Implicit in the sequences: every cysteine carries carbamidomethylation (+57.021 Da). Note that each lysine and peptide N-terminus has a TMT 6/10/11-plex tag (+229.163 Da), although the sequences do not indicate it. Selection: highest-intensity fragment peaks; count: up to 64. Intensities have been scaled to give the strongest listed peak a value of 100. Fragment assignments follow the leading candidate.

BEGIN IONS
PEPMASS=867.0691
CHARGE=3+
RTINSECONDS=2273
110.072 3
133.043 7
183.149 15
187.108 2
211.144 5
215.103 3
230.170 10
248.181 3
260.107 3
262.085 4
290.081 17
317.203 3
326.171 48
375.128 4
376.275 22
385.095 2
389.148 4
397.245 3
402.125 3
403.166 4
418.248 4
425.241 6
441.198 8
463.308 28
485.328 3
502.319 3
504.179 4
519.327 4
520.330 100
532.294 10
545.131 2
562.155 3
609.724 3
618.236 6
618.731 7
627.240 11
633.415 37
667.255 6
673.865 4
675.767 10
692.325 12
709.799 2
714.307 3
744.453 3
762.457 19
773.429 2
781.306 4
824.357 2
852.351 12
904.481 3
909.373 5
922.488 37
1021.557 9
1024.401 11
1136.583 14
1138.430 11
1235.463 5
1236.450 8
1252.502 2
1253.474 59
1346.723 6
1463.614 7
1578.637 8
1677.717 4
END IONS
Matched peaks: 376.28 y1+ +K | 463.31 y2+ +S | 520.33 y3+ +G | 633.42 y4+ +I | 762.46 y5+ +E | 922.49 y6+ +C | 1021.56 y7+ +V | 1136.58 y8+ +D | 1346.72 y10+ +PI | 673.87 y10++ | 317.20 b1+ +S | 418.25 b2+ +T | 532.29 b3+ +N | 692.33 b4+ +C | 852.35 b5+ +C | 909.37 b6+ +G | 1024.40 b7+ +D | 1253.47 b9+ +ND | 1463.61 b11+ +PI | 1578.64 b12+ +D | 1677.72 b13+ +V | 502.32 y3-H2O+ | 744.45 y5-H2O+ | 904.48 y6-H2O+ | 1235.46 b9-H2O+ | 1236.45 b9-NH3+ | 824.36 a5+ | 183.15 internal PI-CO | 187.11 internal DV-CO | 211.14 internal PI | 215.10 internal DV | 260.11 internal VC | 262.09 internal CE-CO | 290.08 internal CE | 326.17 internal DPI | 389.15 internal VCE | 402.13 internal GDND | 403.17 internal CEI | 425.24 internal PIDV | 441.20 internal DPID | 504.18 internal DVCE | 133.04 imm. C(cam) | 230.17 intact tag
Proposed sequence: STNCCGDNDPIDVCEIGSK
How sure: confident, 99%
Modified residues: only the fixed ones | Bond coverage: 16 of 18 | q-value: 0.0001 | Measured neutral mass: 2598.185 Da | Order not shown by the fragments: N8-D9, P10-I11

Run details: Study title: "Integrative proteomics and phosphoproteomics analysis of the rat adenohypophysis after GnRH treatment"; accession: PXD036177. Taxon: Rattus norvegicus. Conditions of this sample: material: adenohypophysis; multiplexed conditions: negative control and GnRH (gonadorelin) treated. Peptides were produced with trypsin as the protease. MS/MS on Q Exactive HF, fragmentation by HCD.